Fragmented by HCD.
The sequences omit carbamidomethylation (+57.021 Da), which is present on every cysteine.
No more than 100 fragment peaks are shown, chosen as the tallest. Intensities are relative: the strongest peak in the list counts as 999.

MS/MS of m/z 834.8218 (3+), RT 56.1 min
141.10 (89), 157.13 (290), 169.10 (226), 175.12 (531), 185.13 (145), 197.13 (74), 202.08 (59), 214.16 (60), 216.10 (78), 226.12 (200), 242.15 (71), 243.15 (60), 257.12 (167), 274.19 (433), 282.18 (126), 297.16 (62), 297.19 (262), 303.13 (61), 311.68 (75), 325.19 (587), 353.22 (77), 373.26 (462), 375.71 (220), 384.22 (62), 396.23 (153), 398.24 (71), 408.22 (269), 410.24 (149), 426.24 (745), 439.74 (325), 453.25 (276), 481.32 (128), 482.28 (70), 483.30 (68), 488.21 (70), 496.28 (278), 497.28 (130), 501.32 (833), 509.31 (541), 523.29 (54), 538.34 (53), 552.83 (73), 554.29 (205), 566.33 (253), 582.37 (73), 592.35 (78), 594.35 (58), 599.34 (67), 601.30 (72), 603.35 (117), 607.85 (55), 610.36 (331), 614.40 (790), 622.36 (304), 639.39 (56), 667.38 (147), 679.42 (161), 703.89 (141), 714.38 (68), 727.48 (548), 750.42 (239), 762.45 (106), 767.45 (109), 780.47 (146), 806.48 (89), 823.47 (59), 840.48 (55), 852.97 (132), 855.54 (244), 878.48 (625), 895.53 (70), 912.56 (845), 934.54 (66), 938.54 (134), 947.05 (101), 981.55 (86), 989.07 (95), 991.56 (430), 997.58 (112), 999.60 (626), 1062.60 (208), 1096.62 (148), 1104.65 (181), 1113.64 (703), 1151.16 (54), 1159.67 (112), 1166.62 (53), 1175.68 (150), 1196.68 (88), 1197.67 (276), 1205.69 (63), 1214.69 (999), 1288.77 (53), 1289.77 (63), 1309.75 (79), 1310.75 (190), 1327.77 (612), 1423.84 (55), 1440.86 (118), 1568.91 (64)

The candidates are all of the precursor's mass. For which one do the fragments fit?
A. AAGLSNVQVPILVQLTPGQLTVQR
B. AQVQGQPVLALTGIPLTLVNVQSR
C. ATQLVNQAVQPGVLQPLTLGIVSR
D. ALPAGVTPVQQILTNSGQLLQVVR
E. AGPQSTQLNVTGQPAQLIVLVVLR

D
Matched b and y ions by option: 1 for A, 1 for B, 2 for C, 29 for D and 2 for E.

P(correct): 99%
Fragment assignments: 141.10 [internal PA-CO]; 157.13 [a2]; 169.10 [internal PA]; 175.12 [y1]; 185.13 [b2]; 197.13 [internal PV]; 202.08 [internal NS]; 214.16 [internal QI-CO]; 216.10 [internal TN]; 226.12 [internal PAG]; 242.15 [internal QI]; 257.12 [internal QQ]; 274.19 [y2]; 282.18 [b3]; 303.13 [internal TNS]; 325.19 [internal PVQ]; 353.22 [b4]; 373.26 [y3]; 410.24 [b5]; 426.24 [internal TPVQ]; 453.25 [internal PVQQ]; 481.32 [a6]; 483.30 [internal QQIL]; 501.32 [y4]; 509.31 [b6]; 523.29 [internal PAGVTP]; 566.33 [internal PVQQI]; 582.37 [a7]; 592.35 [b7-H2O]; 599.34 [y11-NH3++]; 607.85 [y11++]; 610.36 [b7]; 614.40 [y5]; 679.42 [internal PVQQIL]; 727.48 [y6]; 806.48 [b9]; 840.48 [y15-NH3++]; 855.54 [y7]; 912.56 [y8]; 934.54 [b10]; 938.54 [y17-NH3++]; 947.05 [y17++]; 989.07 [y18-NH3++]; 997.58 [y18++]; 999.60 [y9]; 1062.60 [b11]; 1096.62 [y10-NH3]; 1113.64 [y10]; 1151.16 [y22-NH3++]; 1159.67 [y22++]; 1175.68 [b12]; 1196.68 [y11-H2O]; 1197.67 [y11-NH3]; 1214.69 [y11]; 1288.77 [b13]; 1289.77 [b13 isotope]; 1309.75 [y12-H2O]; 1310.75 [y12-NH3]; 1327.77 [y12]; 1423.84 [y13-NH3]; 1440.86 [y13]; 1568.91 [y14]